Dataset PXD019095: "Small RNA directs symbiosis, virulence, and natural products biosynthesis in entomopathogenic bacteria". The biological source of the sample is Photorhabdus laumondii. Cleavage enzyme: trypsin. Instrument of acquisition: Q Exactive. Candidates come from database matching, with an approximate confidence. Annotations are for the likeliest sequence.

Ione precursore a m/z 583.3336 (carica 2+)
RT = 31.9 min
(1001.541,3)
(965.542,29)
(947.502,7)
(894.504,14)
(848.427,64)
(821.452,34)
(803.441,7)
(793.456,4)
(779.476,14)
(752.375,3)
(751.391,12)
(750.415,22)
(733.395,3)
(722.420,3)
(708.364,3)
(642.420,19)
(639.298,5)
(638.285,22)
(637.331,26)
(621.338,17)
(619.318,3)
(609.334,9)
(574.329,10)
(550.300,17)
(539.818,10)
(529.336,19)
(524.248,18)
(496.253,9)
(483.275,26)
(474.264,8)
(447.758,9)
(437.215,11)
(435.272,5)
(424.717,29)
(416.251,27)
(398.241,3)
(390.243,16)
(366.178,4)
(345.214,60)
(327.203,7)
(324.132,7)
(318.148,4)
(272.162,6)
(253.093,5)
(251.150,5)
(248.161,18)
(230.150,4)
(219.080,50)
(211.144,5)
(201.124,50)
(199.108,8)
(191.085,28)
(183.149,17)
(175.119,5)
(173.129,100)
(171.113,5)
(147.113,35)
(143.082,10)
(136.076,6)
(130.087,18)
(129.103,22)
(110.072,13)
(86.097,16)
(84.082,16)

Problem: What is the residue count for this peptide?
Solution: 11 residues long.

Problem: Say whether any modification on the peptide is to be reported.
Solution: Nope.

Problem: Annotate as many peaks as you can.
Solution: y1 at 147.113, y2 at 248.161, y3 at 345.214, y4 at 416.251, y5 at 529.336, y6 at 642.420, y7 at 779.476, y7^2+ at 390.243, y8 at 894.504, y8^2+ at 447.758, y9 at 965.542, y9^2+ at 483.275, y10^2+ at 539.818, b2 at 201.124, b3 at 272.162, b5 at 524.248, b6 at 637.331, b7 at 750.415, b8 at 821.452, y1-18 at 129.103, y1-17 at 130.087, y2-18 at 230.150, y3-18 at 327.203, y4-18 at 398.241, b6-18 at 619.318, b8-18 at 803.441, b10-18 at 1001.541, a2 at 173.129, a5 at 496.253, a6 at 609.334, a7 at 722.420, a8 at 793.456, parent-18^2+ at 574.329, internal PT-28 at 171.113, internal PT at 199.108, internal HL at 251.150, internal DH at 253.093, internal ADH at 324.132, internal DHL at 366.178, internal HLLA at 435.272, internal LADH at 437.215, Imm-K-17 at 84.082, Imm-L/I at 86.097, Imm-H at 110.072

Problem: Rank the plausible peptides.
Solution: SLADHLLAPTK
Assignment confidence: 0.99
Likely co-fragmented peptide: SMVPIGNYER (2+, m/z 583.29): y1 at 175.119, b2 at 219.080, b3 at 318.148, y5 at 638.285, y7 at 848.427, y8 at 947.502